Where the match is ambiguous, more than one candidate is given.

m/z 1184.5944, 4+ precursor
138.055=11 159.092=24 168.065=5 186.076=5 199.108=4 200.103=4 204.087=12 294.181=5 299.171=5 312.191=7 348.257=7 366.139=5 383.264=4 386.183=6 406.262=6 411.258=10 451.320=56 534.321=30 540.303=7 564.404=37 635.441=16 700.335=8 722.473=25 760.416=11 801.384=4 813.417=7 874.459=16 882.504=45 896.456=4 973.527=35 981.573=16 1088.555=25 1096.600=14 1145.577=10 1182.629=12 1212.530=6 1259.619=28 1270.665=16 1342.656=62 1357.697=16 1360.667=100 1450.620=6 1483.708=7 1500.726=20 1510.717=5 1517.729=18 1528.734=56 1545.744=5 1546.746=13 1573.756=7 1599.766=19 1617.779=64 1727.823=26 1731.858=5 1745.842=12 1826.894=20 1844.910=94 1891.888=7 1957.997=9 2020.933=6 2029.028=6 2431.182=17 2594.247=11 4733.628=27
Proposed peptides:
- [+304.2071]-TQPENVDGNTWAQVIALYPTLVEC[+57.0215]ITC[+57.0215]SSSDVC[+57.0215]SALK[+304.2071] (99%)
Molecular formula: C192[13C]14H330N48[15N]4O68S3
Calculated mass: 4734.3476 Da
Share of listed intensity explained: 87%
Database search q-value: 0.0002
Protein: Protein MON2 homolog (Mon2, D3ZCG3)
Protein positions: 1657-1693
Measured neutral mass: 4734.348 Da
Labelled peaks: imm W 159.09, int PT 199.11, int AQ 200.10, int PTL-H2O 294.18, int AQV 299.17, int PTL 312.19, int WAQ 386.18, b1 406.26, int PTLV 411.26, y1 451.32, b2 534.32, int PTLVE 540.30, y2 564.40, y3 635.44, int PTLVEC[+57.0215] 700.34, y4 722.47, b4 760.42, y12-NH3(2+) 801.38, b5 874.46, y5 882.50, b6 973.53, y6 981.57, b7 1088.56, y7 1096.60, b8 1145.58, b9 1259.62, y9 1270.67, b10-H2O 1342.66, y10 1357.70, b10 1360.67, y11 1517.73, b11-H2O 1528.73, b11 1546.75, b12-H2O 1599.77, b12 1617.78, b13-H2O 1727.82, y13 1731.86, b13 1745.84, b14-H2O 1826.89, b14 1844.91, y14 1891.89, b15 1958.00, y15 2020.93, b16 2029.03, y19 2431.18, y20 2594.25

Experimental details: Organism of origin: Rattus norvegicus. Experimental condition: material: hippocampus; time: aged (70 weeks old at start); tmt mix: ethanol gavage and water gavage rats; fraction: 9. Proteolysis was carried out with trypsin. Measured on Q Exactive HF.